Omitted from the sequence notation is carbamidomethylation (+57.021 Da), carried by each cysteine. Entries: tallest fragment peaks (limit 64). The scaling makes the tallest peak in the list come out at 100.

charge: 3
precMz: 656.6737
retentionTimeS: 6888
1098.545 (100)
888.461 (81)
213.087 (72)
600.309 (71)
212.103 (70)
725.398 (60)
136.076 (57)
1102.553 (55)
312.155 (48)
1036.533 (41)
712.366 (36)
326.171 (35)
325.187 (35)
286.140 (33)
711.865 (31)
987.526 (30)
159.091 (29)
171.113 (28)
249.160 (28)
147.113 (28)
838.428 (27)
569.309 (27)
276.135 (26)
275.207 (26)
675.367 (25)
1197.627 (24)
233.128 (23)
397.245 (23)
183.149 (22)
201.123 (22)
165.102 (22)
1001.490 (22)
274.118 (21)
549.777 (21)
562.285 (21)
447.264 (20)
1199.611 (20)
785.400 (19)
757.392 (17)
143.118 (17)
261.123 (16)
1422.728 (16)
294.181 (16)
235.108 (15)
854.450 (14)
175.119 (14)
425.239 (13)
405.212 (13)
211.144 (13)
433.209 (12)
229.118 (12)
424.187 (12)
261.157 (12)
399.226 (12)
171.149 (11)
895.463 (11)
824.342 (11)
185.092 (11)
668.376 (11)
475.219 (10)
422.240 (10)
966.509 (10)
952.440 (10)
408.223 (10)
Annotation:
147.113 y1 +K
275.207 y2 +K
562.285 y5 +DGD
675.367 y6 +I
838.428 y7 +Y
1001.490 y8 +Y
1098.545 y9 +P
549.777 y9++
1422.728 y12 +PNL
711.865 y12++
785.400 y13++ +F
171.113 b2 +LG
399.226 b4 +LD
757.392 b7 +FPN
143.118 a2
286.140 internal GLD
325.187 internal PNL
422.240 internal PNLP
424.187 internal PYY
433.209 internal GLDF
136.076 Y immonium
712.366 y12++ isotope
Top hit: LGLDFPNLPYYIDGDKK
Estimated probability: 99%
Chemical formula: C93H138N20O27; Bonds covered: 11 of 16; Taxon: Nematostella vectensis; Observed mass: 1966.999 Da

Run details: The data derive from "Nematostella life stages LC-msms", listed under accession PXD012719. Sample: Nematostella vectensis. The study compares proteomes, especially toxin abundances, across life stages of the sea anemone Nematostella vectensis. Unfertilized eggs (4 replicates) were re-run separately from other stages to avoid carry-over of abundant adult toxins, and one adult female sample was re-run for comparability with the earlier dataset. Digest: trypsin. Fragmentation was carried out by HCD, with Q Exactive as the instrument.